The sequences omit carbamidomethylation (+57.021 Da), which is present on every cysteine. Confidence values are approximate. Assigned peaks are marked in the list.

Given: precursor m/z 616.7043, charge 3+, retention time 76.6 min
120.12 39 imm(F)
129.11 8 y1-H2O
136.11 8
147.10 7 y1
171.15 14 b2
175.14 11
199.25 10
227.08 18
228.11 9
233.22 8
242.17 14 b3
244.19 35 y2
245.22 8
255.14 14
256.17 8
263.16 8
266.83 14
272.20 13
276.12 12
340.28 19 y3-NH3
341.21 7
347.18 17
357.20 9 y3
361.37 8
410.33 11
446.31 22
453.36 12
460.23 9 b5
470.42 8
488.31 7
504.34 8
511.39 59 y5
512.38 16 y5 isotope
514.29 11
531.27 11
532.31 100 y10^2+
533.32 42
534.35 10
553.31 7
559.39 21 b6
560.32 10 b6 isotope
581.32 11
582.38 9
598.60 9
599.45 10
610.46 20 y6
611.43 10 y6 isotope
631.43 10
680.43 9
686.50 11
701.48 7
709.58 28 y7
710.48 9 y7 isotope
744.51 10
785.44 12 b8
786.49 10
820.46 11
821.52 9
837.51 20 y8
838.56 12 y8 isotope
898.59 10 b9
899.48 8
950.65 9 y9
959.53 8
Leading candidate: IGAFAVPEIIQVVPGLPK
Match confidence: high
Modified residues: none
Calculated monoisotopic mass: 1847.0921 Da
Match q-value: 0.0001
Protein match: Acetyl-coenzyme A synthetase (A0A913XKK6)
Position in protein: 606-623
Protein's organism: Exaiptasia diaphana
Observed mass: 1847.091 Da
Residues whose order the peaks leave open: I1-G2, F4-A5, P7-E8, P14-G15

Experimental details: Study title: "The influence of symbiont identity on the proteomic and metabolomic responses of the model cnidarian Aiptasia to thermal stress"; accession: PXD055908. The sample was obtained from Exaiptasia diaphana. Conditions of this sample: material: host tissue fraction (symbionts removed). Peptides were generated by digestion with trypsin. Setup: Orbitrap Fusion Lumos, HCD. Fragment tolerance: 0.5 m/z.